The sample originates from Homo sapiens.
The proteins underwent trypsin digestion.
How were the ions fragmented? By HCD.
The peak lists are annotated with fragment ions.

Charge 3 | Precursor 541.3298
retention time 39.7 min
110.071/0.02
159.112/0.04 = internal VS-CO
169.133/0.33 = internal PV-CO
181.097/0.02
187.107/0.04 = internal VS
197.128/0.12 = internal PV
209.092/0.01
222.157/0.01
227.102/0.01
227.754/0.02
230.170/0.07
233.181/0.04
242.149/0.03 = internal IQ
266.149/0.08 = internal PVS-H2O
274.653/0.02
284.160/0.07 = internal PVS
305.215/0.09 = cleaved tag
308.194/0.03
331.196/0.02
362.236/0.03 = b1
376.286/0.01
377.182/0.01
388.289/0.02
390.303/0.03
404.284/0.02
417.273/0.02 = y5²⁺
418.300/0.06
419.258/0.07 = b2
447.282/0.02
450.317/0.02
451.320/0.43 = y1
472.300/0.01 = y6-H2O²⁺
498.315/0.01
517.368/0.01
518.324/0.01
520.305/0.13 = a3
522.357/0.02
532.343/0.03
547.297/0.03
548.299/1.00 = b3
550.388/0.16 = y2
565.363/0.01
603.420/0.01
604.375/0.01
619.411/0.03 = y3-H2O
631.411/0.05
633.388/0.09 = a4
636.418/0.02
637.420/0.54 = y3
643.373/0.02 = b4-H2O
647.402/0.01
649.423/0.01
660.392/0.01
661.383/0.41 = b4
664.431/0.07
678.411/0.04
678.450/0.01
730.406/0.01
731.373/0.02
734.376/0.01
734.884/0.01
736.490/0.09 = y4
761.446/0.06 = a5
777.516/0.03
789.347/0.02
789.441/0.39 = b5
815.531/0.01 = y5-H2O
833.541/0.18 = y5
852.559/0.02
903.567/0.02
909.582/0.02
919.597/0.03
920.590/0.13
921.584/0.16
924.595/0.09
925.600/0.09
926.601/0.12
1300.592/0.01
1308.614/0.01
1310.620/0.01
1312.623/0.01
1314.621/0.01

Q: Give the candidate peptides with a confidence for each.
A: {"(tmtpro)-GGEIQPVSVK(tmtpro)": "firm, 99%"}

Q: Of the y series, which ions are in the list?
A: y1, y2, y3, y4 and y5.

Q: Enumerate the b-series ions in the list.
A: b1, b2, b3, b4 and b5.